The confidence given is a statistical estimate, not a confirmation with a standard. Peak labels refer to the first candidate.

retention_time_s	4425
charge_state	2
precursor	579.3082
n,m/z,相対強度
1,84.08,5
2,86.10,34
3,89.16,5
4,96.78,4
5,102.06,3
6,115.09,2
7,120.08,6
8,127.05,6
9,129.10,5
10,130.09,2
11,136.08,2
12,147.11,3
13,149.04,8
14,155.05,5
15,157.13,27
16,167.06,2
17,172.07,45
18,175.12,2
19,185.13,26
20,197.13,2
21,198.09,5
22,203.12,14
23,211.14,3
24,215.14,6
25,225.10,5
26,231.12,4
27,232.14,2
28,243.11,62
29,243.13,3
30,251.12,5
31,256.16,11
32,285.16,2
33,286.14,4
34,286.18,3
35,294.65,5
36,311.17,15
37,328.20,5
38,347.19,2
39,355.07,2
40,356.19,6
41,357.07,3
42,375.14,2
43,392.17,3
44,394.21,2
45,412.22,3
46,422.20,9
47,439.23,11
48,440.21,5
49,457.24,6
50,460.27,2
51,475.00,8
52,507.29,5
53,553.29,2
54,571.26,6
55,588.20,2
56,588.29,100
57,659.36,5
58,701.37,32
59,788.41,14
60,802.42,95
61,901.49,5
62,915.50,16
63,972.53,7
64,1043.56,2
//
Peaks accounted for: {"588.29": "y5", "802.42": "y7", "243.11": "b3", "172.07": "b2", "86.10": "Imm-L/I", "701.37": "y6", "157.13": "internal AI-CO", "185.13": "internal AI", "915.50": "y8", "439.23": "b5-H2O", "571.26": "y5-NH3", "215.14": "internal IT", "356.19": "b4", "457.24": "b5", "155.05": "b2-NH3", "440.21": "b5-NH3", "294.65": "y5++", "328.20": "a4", "225.10": "b3-H2O", "286.14": "y5-NH3++", "286.18": "internal AIT", "392.17": "y3", "211.14": "internal LP", "553.29": "b6-NH3", "197.13": "internal PV", "375.14": "y3-NH3", "175.12": "y1", "232.14": "y2"}
Ranked matches: {"GNAITLPVC(+57.02)GR": "secure"}
PTMs: carbamidomethylation on C9; Error: -0.4 ppm; Measured neutral mass: 1156.602 Da; Order not shown by the fragments: G1-N2, P7-V8

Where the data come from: Species listed for the study: Escherichia coli and Bacillus subtilis subsp. subtilis 6051-HGW. Recorded for this sample: strain: K12; material: cells; medium: M9 minimal medium with glucose; treatment: glucose-2-13C labeling; dose: 0% 13C2 glucose (natural abundance). Peptides were generated by digestion with trypsin. For these measurements the instrument was Q Exactive Plus and fragmentation was done by HCD.